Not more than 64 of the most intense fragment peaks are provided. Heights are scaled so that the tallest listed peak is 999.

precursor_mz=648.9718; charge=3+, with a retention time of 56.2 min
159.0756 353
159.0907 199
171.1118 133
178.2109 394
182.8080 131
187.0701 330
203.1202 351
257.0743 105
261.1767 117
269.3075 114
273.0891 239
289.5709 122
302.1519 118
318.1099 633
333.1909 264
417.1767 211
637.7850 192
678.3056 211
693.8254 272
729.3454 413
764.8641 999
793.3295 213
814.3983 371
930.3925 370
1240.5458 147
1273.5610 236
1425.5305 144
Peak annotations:
mz,ion
159.0756,a2
159.0907,W immonium
171.1118,VA internal
187.0701,b2
302.1519,AMV internal
318.1099,b3
333.1909,y2
417.1767,b4
678.3056,y5
693.8254,y11 2+
729.3454,y12 2+
764.8641,y13 2+
793.3295,y6
814.3983,y14 2+
930.3925,y7
1273.5610,y10
Best candidate: DAMVAALTELHDTDEWK
Assignment confidence: 99%
Chemical formula: C84H129N21O30S
Bond coverage: 10 of 16
Measured neutral mass: 1943.894 Da
Residues whose order the peaks leave open: D1-A2, T8-L10, T13-E15, W16-K17

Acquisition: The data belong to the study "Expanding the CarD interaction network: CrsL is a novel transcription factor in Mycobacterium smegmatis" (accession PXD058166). The sample comes from Mycolicibacterium smegmatis. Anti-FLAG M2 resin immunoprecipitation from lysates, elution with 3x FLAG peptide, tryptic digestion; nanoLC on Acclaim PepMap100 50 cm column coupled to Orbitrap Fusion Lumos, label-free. Recorded for this sample: material: cells; genotype: ApeB-FLAG; treatment: anhydrotetracycline induction; dose: 10 ng/mL anhydrotetracycline; time: stationary phase (24 h); medium: Middlebrook 7H9 with 0.2% glycerol and 0.05% Tween 80; extract: anti-FLAG immunoprecipitation eluate. Proteins were proteolysed with trypsin. For these measurements the instrument was Orbitrap Fusion Lumos and fragmentation was done by HCD.